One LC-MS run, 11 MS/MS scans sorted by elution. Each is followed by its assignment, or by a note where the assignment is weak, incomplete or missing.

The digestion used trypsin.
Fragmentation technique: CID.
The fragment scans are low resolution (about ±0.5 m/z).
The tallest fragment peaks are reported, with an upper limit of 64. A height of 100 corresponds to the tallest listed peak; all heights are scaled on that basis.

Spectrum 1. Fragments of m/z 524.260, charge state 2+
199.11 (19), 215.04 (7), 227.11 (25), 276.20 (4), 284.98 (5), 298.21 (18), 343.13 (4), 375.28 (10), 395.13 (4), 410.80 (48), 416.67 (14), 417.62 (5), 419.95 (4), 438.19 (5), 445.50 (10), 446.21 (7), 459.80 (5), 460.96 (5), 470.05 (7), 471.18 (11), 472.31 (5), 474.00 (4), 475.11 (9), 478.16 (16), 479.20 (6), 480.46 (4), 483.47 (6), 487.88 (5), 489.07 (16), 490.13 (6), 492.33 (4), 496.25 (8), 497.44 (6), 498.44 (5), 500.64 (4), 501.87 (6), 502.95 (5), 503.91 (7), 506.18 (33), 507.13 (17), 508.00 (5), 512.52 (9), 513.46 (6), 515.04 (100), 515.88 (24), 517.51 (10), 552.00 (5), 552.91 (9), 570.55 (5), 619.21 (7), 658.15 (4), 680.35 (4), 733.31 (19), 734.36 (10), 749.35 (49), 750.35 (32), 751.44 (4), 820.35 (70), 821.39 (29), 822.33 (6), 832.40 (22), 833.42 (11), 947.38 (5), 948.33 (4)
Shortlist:
* VDVNDDLTR selected as M+1	99%
Explained intensity: 24%
Bonds covered: 6 of 8
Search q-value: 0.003
Order not fixed by the main ion series: T8-R9
Assigned peaks: y(2) = 276.20 | y(5) = 619.21 | y(6) = 733.31 | y(7) = 832.40 | y(7)^2+ = 416.67 | y(8) = 947.38 | b(2) = 215.04 | b(6) = 658.15 | prec-18^2+ = 515.04 | y(6) isotope = 734.36 | y(7) isotope = 833.42

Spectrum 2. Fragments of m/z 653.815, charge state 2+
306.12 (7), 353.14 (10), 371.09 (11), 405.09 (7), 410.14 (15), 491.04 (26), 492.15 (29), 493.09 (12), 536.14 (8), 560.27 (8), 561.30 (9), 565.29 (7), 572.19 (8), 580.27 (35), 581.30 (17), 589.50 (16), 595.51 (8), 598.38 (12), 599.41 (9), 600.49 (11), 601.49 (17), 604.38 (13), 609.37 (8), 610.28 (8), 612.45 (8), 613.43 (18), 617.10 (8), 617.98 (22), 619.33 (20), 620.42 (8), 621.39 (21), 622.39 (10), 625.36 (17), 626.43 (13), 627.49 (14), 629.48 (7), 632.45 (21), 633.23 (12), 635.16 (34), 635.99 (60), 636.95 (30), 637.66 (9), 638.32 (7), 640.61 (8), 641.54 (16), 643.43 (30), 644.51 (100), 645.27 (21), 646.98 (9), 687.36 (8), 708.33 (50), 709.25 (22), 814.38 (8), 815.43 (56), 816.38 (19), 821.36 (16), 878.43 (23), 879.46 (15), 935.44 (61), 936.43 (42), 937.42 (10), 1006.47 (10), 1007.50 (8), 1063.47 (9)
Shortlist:
* AGGGGAGGLSESVMR selected as M+1	99%
Explained intensity: 47%
Bonds covered: 12 of 14
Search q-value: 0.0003
Order not fixed by the main ion series: M14-R15
Assigned peaks: y(2) = 306.12 | y(3) = 405.09 | y(4) = 492.15 | y(5) = 621.39 | y(6) = 708.33 | y(7) = 821.36 | y(8) = 878.43 | y(9) = 935.44 | y(10) = 1006.47 | y(11) = 1063.47 | y(13)^2+ = 589.50 | y(14)^2+ = 617.98 | b(6) = 371.09 | b(9) = 598.38 | b(11) = 814.38 | b(6)-18 = 353.14 | b(7)-18 = 410.14 | b(9)-18 or y(13)-18^2+ = 580.27 | prec-18^2+ = 644.51 | y(4) isotope = 493.09 | y(5) isotope = 622.39 | y(6) isotope = 709.25 | y(8) isotope = 879.46 | y(9) isotope = 936.43

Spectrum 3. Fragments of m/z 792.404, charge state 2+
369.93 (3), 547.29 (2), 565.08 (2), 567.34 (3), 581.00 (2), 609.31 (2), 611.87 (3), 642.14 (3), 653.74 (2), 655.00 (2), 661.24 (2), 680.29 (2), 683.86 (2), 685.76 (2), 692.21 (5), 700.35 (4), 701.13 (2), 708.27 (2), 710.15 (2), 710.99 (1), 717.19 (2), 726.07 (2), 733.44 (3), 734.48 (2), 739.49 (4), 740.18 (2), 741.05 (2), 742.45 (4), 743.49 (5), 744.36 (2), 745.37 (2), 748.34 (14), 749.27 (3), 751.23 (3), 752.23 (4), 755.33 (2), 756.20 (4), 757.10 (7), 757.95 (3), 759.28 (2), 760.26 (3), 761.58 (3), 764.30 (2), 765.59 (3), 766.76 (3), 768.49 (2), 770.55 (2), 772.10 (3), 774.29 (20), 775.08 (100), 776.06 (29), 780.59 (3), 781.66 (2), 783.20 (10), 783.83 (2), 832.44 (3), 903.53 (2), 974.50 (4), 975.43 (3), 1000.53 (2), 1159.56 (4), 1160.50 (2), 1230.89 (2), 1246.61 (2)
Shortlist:
* SPPAAGGAAAGGGGAAALMK selected as M+1	90%
Explained intensity: 51%
Bonds covered: 6 of 19
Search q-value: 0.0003
Order not fixed by the main ion series: P2-A5, G6-A8, G12-K20
Assigned peaks: y(9) = 775.08 | y(10) = 832.44 | y(11) = 903.53 | y(12) = 974.50 | y(15) = 1159.56 | y(19)^2+ = 748.34 | b(8) = 609.31 | b(10) = 751.23 | b(10)-18 = 733.44 | y(9) isotope = 776.06 | y(12) isotope = 975.43 | y(15) isotope = 1160.50

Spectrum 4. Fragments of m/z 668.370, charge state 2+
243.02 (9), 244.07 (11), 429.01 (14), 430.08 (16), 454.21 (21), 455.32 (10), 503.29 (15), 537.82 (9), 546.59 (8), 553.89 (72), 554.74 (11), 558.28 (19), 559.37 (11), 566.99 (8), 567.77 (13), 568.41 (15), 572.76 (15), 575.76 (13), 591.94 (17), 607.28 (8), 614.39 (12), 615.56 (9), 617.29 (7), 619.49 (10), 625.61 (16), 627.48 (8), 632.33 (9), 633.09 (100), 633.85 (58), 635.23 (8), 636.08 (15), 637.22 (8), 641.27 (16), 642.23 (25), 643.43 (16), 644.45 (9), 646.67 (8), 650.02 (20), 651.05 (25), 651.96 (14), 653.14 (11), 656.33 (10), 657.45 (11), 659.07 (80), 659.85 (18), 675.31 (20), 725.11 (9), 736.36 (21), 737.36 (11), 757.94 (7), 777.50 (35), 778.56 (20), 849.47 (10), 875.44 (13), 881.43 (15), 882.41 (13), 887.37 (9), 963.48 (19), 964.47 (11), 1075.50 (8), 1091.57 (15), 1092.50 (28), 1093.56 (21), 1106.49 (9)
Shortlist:
* AENNEPILPLPK selected as M+1	99%
Explained intensity: 21%
Bonds covered: 5 of 11
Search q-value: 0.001
Order not fixed by the main ion series: E2-N4, P6-L8, P9-L10, P11-K12
Assigned peaks: y(2) = 244.07 | y(4) = 454.21 | y(7) = 777.50 | y(11)^2+ = 632.33 | b(4) = 429.01 | b(5) = 558.28 | b(8) = 881.43 | b(10) = 1091.57 | prec-18^2+ = 659.07 | y(7) isotope = 778.56

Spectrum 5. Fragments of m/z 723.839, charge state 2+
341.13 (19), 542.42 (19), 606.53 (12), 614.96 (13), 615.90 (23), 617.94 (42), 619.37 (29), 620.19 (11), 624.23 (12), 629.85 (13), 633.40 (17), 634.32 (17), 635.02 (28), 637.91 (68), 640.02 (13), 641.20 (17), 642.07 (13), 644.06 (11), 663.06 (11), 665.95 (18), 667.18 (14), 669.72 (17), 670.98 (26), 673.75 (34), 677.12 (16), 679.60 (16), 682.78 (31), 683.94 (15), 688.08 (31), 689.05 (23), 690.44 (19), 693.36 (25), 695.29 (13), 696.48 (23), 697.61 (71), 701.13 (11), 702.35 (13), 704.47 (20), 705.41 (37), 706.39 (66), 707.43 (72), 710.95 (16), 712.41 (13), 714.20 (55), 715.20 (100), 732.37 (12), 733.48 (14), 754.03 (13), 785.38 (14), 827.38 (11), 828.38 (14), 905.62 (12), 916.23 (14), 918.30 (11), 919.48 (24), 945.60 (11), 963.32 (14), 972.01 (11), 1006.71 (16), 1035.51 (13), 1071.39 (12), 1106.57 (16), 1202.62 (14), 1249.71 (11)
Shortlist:
* VDEALDALDEAER selected as M+1	90%
Explained intensity: 9%
Bonds covered: 5 of 12
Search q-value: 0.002
Order not fixed by the main ion series: D2-L5, D6-A7, D9-E10, A11-R13
Assigned peaks: y(5) = 619.37 | y(6) = 732.37 | y(8) = 918.30 | y(12)^2+ = 673.75 | b(8) = 827.38 | b(10) = 1071.39 | y(7)-18 = 785.38 | y(5) isotope = 620.19

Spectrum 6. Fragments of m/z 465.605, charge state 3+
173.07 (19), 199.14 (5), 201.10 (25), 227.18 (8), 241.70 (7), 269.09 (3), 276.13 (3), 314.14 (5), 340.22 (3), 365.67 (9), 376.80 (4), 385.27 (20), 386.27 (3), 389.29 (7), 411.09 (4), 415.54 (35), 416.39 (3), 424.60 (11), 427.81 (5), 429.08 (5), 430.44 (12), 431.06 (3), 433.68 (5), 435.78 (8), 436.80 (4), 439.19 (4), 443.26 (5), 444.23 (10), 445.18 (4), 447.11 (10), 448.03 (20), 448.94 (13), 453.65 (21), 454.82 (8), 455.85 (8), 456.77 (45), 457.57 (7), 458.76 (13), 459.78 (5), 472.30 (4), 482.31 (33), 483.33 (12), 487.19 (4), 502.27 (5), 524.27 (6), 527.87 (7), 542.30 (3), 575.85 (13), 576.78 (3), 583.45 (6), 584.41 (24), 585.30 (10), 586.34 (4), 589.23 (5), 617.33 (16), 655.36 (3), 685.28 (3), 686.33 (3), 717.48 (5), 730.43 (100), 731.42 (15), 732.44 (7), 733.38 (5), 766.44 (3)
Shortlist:
* LIILANNC(cam)PPLR selected as M+1	99%
Explained intensity: 28%
Bonds covered: 5 of 11
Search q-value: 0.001
Order not fixed by the main ion series: L4-A5, N6-C8, P10-R12
Assigned peaks: y(3) = 385.27 | y(4) = 482.31 | y(7)^2+ = 435.78 | y(9)^2+ = 527.87 | y(10)^2+ = 584.41 | b(2) = 227.18 | b(3) = 340.22 | b(5) = 524.27 | b(8)^2+ = 456.77 | b(8)-18^2+ = 448.03 | a(2) = 199.14 | y(3) isotope = 386.27 | y(4) isotope = 483.33

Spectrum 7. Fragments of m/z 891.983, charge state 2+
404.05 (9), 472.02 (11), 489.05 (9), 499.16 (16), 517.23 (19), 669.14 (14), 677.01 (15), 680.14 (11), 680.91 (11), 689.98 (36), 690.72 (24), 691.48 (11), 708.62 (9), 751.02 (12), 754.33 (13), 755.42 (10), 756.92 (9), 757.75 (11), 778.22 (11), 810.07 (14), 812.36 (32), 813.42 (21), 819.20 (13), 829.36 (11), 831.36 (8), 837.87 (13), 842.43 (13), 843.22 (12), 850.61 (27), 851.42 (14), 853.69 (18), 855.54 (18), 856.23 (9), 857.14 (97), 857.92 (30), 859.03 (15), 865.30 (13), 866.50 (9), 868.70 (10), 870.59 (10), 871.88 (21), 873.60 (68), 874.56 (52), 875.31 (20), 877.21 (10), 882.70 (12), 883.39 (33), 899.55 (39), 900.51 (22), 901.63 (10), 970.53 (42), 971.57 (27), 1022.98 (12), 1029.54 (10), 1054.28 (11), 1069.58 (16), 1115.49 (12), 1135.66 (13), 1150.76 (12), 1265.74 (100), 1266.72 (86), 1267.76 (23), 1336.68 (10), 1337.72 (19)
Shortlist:
* GGEAMAPVVAPTGGTVLVR selected as M+1	90%
Explained intensity: 37%
Bonds covered: 5 of 18
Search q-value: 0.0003
Order not fixed by the main ion series: G1-M5, P7-V8, P11-R19
Assigned peaks: y(9) = 899.55 | y(10) = 970.53 | y(11) = 1069.58 | y(13) = 1265.74 | y(14) = 1336.68 | b(6) = 517.23 | b(9) = 812.36 | b(10) = 883.39 | b(6)-18 = 499.16 | b(10)-18 = 865.30 | prec-18^2+ = 882.70 | b(9) isotope = 813.42 | b(10)-18 isotope = 866.50 | y(9) isotope = 900.51 | y(10) isotope = 971.57 | y(13) isotope = 1266.72

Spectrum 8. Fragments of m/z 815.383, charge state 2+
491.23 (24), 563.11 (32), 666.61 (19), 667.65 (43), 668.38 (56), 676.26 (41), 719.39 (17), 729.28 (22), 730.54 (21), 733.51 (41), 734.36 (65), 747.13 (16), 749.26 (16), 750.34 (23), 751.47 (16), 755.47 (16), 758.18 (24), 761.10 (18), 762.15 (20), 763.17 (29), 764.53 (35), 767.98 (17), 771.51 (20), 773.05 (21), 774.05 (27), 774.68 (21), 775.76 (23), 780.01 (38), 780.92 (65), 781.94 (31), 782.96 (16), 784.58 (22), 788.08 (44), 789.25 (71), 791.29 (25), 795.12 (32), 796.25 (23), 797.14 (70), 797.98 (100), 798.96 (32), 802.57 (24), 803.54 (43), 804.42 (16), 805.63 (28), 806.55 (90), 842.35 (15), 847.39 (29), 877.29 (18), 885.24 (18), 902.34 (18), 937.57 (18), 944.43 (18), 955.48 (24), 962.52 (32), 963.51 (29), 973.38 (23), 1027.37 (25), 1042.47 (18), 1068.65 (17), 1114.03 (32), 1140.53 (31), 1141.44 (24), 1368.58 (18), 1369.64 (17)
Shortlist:
* YPEVIDFYEYYK selected as M+1	30%
Assigned peaks: y(8) = 1140.53 | y(10) = 1368.58 | y(11)^2+ = 733.51 | y(7) or b(8) = 1027.37 | y(8) isotope = 1141.44 | y(10) isotope = 1369.64

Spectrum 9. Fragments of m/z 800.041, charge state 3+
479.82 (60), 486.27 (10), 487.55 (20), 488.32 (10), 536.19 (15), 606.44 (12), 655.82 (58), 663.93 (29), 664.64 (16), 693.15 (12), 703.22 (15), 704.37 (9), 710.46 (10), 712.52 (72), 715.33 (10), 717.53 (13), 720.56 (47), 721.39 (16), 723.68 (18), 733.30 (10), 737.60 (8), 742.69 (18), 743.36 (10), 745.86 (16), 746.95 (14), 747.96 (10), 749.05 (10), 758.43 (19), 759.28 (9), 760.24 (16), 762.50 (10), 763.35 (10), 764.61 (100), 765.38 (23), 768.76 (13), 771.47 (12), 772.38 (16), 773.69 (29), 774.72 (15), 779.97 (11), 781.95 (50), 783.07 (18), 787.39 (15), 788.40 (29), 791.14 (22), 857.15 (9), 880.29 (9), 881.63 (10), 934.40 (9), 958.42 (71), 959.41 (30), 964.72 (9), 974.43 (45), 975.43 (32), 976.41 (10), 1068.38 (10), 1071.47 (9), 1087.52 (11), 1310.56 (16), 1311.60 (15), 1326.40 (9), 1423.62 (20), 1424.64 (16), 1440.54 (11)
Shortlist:
* FLQMSDDNPYVIPEM(ox)DPTLR selected as M+1	55%
Assigned peaks: y(4) = 486.27 | y(8) = 974.43 | y(9) = 1087.52 | b(10)^2+ = 606.44 | b(11) = 1310.56 | b(11)^2+ = 655.82 | b(12) = 1423.62 | b(12)^2+ = 712.52 | b(8)-17 = 934.40 | y(8) isotope = 975.43 | b(11) isotope = 1311.60 | b(12) isotope = 1424.64

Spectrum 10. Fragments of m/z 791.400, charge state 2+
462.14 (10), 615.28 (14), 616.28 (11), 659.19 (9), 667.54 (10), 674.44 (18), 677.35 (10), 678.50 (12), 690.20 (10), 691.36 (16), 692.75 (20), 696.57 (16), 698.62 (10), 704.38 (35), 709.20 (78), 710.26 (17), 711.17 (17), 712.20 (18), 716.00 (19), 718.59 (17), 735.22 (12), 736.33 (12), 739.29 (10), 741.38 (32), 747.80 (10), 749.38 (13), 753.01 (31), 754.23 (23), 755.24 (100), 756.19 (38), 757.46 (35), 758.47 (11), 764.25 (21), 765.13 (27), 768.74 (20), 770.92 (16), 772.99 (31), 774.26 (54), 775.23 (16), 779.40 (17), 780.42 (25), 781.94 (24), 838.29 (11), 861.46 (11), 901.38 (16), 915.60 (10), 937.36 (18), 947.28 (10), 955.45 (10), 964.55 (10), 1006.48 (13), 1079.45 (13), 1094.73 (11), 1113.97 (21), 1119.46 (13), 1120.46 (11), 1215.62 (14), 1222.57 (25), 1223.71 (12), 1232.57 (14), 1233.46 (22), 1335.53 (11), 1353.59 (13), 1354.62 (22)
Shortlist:
* NLMEEFLEILDSK selected as M+1	90%
Explained intensity: 18%
Bonds covered: 8 of 12
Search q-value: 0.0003
Order not fixed by the main ion series: N1-L2, D11-K13
Assigned peaks: y(4) = 462.14 | y(6) = 704.38 | y(8) = 964.55 | y(10) = 1222.57 | y(11) = 1353.59 | y(11)^2+ = 677.35 | b(6) = 764.25 | b(8) = 1006.48 | b(9) = 1119.46 | b(10) = 1232.57 | b(10)-17 = 1215.62 | prec-18^2+ = 781.94 | b(9) isotope = 1120.46 | y(10) isotope = 1223.71

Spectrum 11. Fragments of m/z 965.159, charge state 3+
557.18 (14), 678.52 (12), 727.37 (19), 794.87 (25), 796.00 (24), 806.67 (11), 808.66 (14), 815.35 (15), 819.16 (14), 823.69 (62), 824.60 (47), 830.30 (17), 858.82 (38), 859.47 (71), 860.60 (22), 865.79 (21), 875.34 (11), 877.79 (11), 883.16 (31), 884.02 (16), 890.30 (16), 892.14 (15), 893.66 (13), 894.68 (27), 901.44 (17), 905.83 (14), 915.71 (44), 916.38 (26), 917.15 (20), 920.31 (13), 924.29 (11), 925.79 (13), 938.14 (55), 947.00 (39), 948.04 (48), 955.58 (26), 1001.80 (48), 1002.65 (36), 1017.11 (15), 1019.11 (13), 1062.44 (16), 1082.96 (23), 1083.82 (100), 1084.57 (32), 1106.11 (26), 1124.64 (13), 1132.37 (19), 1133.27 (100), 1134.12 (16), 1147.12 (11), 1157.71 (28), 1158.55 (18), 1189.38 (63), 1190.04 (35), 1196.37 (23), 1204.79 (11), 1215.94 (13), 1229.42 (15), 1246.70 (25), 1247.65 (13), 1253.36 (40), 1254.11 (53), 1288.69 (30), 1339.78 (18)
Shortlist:
* DVTAQIVYATIAGDIVM(ox)AAAYSHELPR selected as M+2	90%
Explained intensity: 35%
Bonds covered: 12 of 26
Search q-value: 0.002
Order not fixed by the main ion series: D1-T3, I6-V7, A9-T10, D14-A20, Y21-H23, L25-R27
Assigned peaks: y(7) = 901.44 | y(14)^2+ = 794.87 | y(15)^2+ = 823.69 | y(16)^2+ = 858.82 | y(17)^2+ = 915.71 | y(19)^2+ = 1001.80 | y(20)^2+ = 1082.96 | y(22)^2+ = 1189.38 | y(23)^2+ = 1253.36 | y(24)^2+ = 1288.69 | b(7) = 727.37 | b(8) = 890.30 | b(10) = 1062.44 | b(12) = 1246.70 | b(23)^2+ = 1190.04 | b(24)^2+ = 1254.11 | b(11)-18 = 1157.71 | b(11)-18 isotope = 1158.55 | b(12) isotope = 1247.65